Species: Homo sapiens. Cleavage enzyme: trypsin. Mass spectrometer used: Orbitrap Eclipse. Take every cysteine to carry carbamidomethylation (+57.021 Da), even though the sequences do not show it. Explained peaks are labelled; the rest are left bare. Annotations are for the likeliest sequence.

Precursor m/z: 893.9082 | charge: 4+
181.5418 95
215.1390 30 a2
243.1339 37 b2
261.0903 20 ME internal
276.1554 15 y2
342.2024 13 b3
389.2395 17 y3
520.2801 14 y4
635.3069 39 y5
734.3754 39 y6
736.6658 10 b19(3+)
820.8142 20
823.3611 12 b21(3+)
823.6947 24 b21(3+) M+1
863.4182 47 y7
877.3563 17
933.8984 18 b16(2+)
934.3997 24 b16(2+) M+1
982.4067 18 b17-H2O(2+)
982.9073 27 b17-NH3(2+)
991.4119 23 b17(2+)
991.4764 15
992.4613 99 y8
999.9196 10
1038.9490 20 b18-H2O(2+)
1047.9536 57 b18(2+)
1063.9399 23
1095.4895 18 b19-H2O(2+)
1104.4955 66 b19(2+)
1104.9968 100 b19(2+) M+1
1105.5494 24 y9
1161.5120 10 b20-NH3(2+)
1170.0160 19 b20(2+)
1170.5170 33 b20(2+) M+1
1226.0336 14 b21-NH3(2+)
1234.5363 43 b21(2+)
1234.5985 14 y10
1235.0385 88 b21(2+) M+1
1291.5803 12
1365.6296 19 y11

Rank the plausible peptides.
EIVPYNMAHNAEHEACDLLMEIEQ[Deamidated]VDMLEK
Assignment confidence: near certain